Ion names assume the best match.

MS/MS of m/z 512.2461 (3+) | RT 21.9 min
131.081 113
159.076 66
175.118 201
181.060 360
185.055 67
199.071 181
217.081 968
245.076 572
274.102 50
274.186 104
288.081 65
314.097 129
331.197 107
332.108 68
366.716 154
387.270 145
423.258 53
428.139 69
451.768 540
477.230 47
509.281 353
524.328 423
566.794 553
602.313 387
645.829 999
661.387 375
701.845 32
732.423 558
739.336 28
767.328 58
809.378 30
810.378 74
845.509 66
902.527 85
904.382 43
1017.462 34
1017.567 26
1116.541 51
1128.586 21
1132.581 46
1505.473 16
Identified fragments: 131.081 -> int(SA-CO), 159.076 -> int(SA), 175.118 -> y(1), 217.081 -> a(2), 245.076 -> b(2), 274.102 -> int(SAD), 274.186 -> y(2), 288.081 -> int(DDG), 314.097 -> b(3)-H2O, 331.197 -> y(5) 2+, 332.108 -> b(3), 366.716 -> y(6) 2+, 387.270 -> y(3), 423.258 -> y(7) 2+, 451.768 -> y(8) 2+, 509.281 -> y(9) 2+, 524.328 -> y(4), 566.794 -> y(10) 2+, 602.313 -> y(11) 2+, 645.829 -> y(12) 2+, 661.387 -> y(5), 732.423 -> y(6), 845.509 -> y(7), 902.527 -> y(8), 1132.581 -> y(10)
Ranking:
- DESADDGIAHHLVR - 99%
Calculated mass: 1533.7172 Da
Precursor error: -0.5 ppm
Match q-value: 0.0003
Source protein: Probable M18 family aminopeptidase 2 (apeB, I7FLC6)
Protein positions: 126-139
Observed mass: 1533.716 Da
Residues the ladder does not order: D1-E2

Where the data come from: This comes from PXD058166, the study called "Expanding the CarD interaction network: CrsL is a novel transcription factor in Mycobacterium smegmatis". Derived from Mycolicibacterium smegmatis. Conditions of this sample: material: cells; genotype: ApeB-FLAG; treatment: anhydrotetracycline induction; dose: 10 ng/mL anhydrotetracycline; time: exponential phase (6 h); medium: Middlebrook 7H9 with 0.2% glycerol and 0.05% Tween 80; extract: anti-FLAG immunoprecipitation eluate. Digestion was done with trypsin. The peptide ions were fragmented by HCD; the mass spectrometer was Orbitrap Fusion Lumos.